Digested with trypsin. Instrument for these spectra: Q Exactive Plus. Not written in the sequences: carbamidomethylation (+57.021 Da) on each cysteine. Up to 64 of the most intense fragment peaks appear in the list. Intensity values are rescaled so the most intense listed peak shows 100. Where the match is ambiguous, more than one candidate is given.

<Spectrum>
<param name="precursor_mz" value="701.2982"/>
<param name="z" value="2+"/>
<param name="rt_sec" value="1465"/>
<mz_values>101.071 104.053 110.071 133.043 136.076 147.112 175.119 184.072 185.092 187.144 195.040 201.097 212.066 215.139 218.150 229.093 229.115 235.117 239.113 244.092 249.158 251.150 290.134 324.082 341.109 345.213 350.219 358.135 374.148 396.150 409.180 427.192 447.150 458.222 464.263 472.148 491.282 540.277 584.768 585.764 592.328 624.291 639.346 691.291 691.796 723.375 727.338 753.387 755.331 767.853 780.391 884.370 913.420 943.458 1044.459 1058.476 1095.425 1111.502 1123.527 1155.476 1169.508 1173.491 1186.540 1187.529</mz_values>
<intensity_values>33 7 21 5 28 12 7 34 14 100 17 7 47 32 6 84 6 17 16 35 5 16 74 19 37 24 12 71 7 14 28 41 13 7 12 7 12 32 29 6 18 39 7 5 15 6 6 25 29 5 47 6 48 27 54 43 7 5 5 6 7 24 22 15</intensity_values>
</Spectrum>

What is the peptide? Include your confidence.
NNEMCNVLHPSS [confident]

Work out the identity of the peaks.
{"104.053": "imm M", "110.071": "imm H", "133.043": "imm C(cam)", "185.092": "int. PS", "201.097": "a2", "212.066": "b2-NH3", "229.093": "b2", "235.117": "int. HP", "244.092": "int. NE", "251.150": "int. LH", "290.134": "y3", "341.109": "b3-NH3", "350.219": "int. VLH", "358.135": "b3", "374.148": "int. CNV", "409.180": "y4-H2O", "427.192": "y4", "464.263": "int. NVLH", "472.148": "b4-NH3", "540.277": "y5", "639.346": "y6", "753.387": "y7", "913.420": "y8", "1044.459": "y9", "1095.425": "b9-NH3", "1173.491": "y10"}

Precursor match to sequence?
The computed m/z is 701.2979; the error is therefore +0.4 ppm.